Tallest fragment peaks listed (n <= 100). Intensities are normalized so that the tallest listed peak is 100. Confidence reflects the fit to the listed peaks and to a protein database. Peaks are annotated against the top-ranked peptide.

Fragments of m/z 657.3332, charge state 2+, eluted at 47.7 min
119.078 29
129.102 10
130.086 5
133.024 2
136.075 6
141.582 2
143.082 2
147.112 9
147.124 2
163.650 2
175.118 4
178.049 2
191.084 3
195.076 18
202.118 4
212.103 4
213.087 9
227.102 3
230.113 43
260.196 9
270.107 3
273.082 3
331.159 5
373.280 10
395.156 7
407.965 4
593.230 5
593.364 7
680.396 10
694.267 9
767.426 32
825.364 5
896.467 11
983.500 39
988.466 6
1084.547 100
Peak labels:
mz,ion
147.112,y1
260.196,y2
373.280,y3
593.364,y5
680.396,y6
767.426,y7
896.467,y8
983.500,y9
1084.547,y10
230.113,b2
331.159,b3
129.102,y1-H2O
130.086,y1-NH3
212.103,b2-H2O
213.087,b2-NH3
202.118,a2
395.156,int. SSGY
136.075,imm Y
Putative IDs:
1) TQTSESSGYIIK: 0.99
Elemental formula: C56H92N14O22; Precursor mass error: +0.6 ppm; Cleavages seen: 9 of 11; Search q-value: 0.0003; Residues whose order the peaks leave open: T1-Q2, G8-Y9

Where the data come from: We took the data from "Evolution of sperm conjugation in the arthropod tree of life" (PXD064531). Sample conditions: organism: Cuerna striata; material: spermatostyles (pooled from several males); extract: SDS-PAGE gel slice, in-gel tryptic digest; fraction: gel slice 3. The protease here was trypsin. Note that the instrument was Orbitrap Fusion Lumos.